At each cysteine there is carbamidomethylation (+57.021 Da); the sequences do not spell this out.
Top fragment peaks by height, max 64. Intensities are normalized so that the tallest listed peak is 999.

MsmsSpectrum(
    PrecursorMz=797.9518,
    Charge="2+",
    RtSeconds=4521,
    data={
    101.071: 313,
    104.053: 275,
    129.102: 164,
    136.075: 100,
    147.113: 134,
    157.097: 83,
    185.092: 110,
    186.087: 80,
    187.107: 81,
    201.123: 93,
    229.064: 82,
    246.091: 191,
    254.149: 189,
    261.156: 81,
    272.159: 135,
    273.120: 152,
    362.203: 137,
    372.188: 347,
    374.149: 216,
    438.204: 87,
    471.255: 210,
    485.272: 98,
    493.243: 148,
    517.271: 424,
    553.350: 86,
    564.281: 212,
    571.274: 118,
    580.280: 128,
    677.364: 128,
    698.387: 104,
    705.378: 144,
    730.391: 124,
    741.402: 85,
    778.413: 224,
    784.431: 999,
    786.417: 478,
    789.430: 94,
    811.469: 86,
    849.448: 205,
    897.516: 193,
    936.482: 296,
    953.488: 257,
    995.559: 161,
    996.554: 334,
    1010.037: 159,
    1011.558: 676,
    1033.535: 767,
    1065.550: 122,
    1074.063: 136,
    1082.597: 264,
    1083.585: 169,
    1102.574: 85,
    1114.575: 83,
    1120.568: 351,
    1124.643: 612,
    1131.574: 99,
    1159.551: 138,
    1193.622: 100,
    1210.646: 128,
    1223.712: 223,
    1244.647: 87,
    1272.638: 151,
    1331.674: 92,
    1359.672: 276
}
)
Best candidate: VSGQVINLPVVEGQR, probability 90%
PTMs: none
Chemical formula: C69H119N21O22
Precursor error: +3.3 ppm
Cleavages seen: 6 of 14
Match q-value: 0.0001
Residues the ladder does not order: V1-S2, G3-Q4, P9-R15
Peaks accounted for: y7 at 784.431, y9 at 1011.558, y10 at 1124.643, b4 at 372.188, imm. Q at 101.071, y11 at 1223.712, b5 at 471.255, y8 at 897.516, int. SGQ at 273.120, b7 at 698.387, precursor-17^2 at 789.430, b8 at 811.469, b2 at 187.107
Another precursor seems to contribute: MNQLSDRLNSLSPSATLAMSQK (3+), giving y1 at 147.113, b2 at 246.091, y3 at 362.203, b3 at 374.149, y4 at 493.243, y5 at 564.281, y6 at 677.364, y7 at 778.413, y8 at 849.448, y9 at 936.482, y10 at 1033.535, y11 at 1120.568, b10 at 1159.551, b11 at 1272.638, b12 at 1359.672

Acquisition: enzyme=trypsin. Acquired on Orbitrap Exploris 480 with HCD.